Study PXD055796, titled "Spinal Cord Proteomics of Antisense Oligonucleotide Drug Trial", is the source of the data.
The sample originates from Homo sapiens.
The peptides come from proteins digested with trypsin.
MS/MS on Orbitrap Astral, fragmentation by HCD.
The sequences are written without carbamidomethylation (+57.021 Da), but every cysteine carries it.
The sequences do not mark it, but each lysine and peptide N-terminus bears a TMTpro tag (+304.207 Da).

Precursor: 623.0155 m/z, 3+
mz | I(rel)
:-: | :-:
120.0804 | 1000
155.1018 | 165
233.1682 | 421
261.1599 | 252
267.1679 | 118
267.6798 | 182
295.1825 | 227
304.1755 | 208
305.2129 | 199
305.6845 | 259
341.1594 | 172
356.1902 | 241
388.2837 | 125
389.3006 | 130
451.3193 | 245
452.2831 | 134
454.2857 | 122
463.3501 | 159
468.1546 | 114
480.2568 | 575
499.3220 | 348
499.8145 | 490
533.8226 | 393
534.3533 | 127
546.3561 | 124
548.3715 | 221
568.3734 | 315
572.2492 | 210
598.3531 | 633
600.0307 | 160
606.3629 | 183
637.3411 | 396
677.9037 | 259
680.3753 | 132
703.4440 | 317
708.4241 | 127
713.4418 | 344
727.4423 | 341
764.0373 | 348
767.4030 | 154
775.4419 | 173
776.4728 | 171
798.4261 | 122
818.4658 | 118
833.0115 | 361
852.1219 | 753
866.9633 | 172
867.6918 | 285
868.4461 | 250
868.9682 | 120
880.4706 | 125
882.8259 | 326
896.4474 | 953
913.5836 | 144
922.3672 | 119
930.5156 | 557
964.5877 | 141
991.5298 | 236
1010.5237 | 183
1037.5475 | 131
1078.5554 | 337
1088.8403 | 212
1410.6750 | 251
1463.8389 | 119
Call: FWEELFLM(ox)K (confidence 95%)
Molecular formula: C78[13C]14H137N13[15N]4O21S
Precursor error: -0.0 ppm
Intensity explained: 23%
Bonds covered: 5 of 8
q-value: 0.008
Protein: Armadillo-like helical domain-containing protein 3 (ARMH3, Q5T2E6)
Organism: Homo sapiens
Residues the ladder does not order: W2-E3, L5-L7
Assigned peaks: F immonium at 120.0804 | whole tag at 305.2129 | y1 at 451.3193 | b1 at 452.2831 | y2-CH4SO at 534.3533 | y2 at 598.3531 | b3 at 767.4030 | a4 at 868.4461 | b4 at 896.4474 | b5-H2O at 991.5298